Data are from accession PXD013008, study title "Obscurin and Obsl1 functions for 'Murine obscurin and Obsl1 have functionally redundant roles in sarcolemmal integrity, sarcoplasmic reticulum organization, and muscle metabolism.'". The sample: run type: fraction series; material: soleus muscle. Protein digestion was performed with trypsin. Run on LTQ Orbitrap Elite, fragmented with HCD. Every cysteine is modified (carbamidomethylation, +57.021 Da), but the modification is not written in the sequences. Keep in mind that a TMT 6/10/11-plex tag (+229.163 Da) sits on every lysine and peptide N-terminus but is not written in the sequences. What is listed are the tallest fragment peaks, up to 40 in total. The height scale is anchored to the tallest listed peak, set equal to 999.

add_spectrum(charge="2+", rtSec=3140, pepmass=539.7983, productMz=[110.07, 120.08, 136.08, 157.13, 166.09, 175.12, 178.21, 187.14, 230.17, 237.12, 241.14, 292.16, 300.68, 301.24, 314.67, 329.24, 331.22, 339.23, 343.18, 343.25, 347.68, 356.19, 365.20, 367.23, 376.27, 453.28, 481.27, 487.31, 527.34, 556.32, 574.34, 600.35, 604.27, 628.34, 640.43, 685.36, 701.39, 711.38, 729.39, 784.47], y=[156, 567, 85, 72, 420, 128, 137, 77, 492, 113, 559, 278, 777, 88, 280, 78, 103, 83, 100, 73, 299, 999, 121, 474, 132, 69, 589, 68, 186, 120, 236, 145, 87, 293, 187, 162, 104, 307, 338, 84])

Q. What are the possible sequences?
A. HNFTLAF
Estimated confidence: high, 99%

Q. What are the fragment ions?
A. 356.19 = b4-H2O²⁺ | 481.27 = b2 | 120.08 = imm F | 230.17 = whole tag | 367.23 = b1 | 166.09 = y1 | 729.39 = b4 | 711.38 = b4-H2O | 628.34 = b3 | 110.07 = imm H | 600.35 = a3 | 365.20 = b4²⁺ | 237.12 = y2 | 701.39 = a4 | 339.23 = a1 | 453.28 = a2

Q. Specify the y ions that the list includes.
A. y1 and y2.